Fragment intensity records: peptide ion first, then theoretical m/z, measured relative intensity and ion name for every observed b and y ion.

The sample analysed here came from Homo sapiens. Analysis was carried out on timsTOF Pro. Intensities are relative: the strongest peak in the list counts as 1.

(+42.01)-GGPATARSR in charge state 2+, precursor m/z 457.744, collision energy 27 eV
254.114=0.12[b(3)] 489.289=0.39[y(4)] 590.337=0.45[y(5)] 661.374=1.00[y(6)] 740.369=0.20[b(8)] 758.427=0.09[y(7)]

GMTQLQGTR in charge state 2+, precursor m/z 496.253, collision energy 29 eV
333.188=0.38[y(3)] 461.247=0.43[y(4)] 574.331=0.08[y(5)] 702.389=0.73[y(6)] 803.437=1.00[y(7)]

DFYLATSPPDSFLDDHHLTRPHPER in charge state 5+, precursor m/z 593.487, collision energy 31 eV
263.103=0.34[b(2)] 401.214=0.32[y(3)] 426.166=0.46[b(3)] 538.273=0.46[y(4)] 610.287=0.31[b(5)] 635.326=1.00[y(5)] 755.369=0.56[y(12)++] 811.911=0.31[y(13)++] 911.402=0.42[b(16)++] 1035.001=0.45[y(17)++]

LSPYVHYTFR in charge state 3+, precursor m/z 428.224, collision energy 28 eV
322.187=0.57[y(2)] 411.716=0.22[y(6)++] 423.235=0.56[y(3)] 481.243=0.35[b(8)++] 493.248=0.70[y(7)++] 541.775=0.54[y(8)++] 586.298=0.52[y(4)] 697.367=0.31[b(6)] 723.357=1.00[y(5)] 822.426=0.64[y(6)]
985.489=0.47[y(7)]

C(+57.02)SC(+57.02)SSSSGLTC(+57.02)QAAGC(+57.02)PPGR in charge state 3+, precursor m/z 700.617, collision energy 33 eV
329.193=0.36[y(3)] 426.246=0.41[y(4)] 582.165=0.38[b(5)] 586.277=0.55[y(5)] 587.758=0.38[y(11)++] 643.298=0.87[y(6)] 644.300=0.42[y(12)++] 669.197=0.36[b(6)] 672.811=0.42[y(13)++] 714.335=0.41[y(7)]
716.327=0.23[y(14)++] 756.229=0.61[b(7)] 785.372=1.00[y(8)] 813.250=0.45[b(8)] 913.431=0.55[y(9)] 926.334=0.41[b(9)] 1027.382=0.72[b(10)] 1174.509=0.23[y(11)] 1187.413=0.39[b(11)]

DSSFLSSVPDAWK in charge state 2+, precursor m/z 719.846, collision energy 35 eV
519.256=0.67[y(4)] 550.251=1.00[b(5)] 616.309=0.81[y(5)] 715.377=0.46[y(6)] 802.409=0.91[y(7)] 889.441=0.99[y(8)] 1002.525=0.43[y(9)] 1236.626=0.62[y(11)]

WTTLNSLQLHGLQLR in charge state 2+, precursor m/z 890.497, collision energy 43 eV
416.262=0.53[y(3)] 502.266=0.71[b(4)] 586.367=0.93[y(5)] 723.426=0.63[y(6)] 836.510=1.00[y(7)] 944.484=0.07[b(8)] 964.569=0.70[y(8)] 1077.653=0.61[y(9)] 1164.685=0.56[y(10)] 1194.627=0.48[b(10)]
1278.728=0.71[y(11)] 1492.791=0.44[b(13)]

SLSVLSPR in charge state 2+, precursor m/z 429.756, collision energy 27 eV
272.172=0.56[y(2)] 472.288=0.37[y(4)] 500.308=0.60[b(5)] 571.356=1.00[y(5)] 587.340=0.41[b(6)] 658.388=0.51[y(6)] 684.393=0.85[b(7)]

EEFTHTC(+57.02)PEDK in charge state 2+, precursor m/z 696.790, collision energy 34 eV
259.092=0.56[b(2)] 262.140=0.56[y(2)] 406.161=0.21[b(3)] 488.235=0.67[y(4)] 644.267=1.00[b(5)] 648.266=0.60[y(5)] 745.315=0.53[b(6)] 749.313=0.42[y(6)] 886.372=0.21[y(7)] 905.346=0.11[b(7)]
987.420=0.73[y(8)] 1131.441=0.08[b(9)] 1134.488=0.32[y(9)]

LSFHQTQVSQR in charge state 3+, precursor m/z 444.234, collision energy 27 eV
303.178=0.13[y(2)] 390.210=0.42[y(3)] 485.251=0.44[b(4)] 489.278=0.37[y(4)] 492.254=0.61[y(8)++] 565.789=0.56[y(9)++] 609.305=0.20[y(10)++] 613.309=0.82[b(5)] 617.337=0.46[y(5)] 714.357=0.36[b(6)]
718.384=0.74[y(6)] 846.443=1.00[y(7)] 983.502=0.34[y(8)]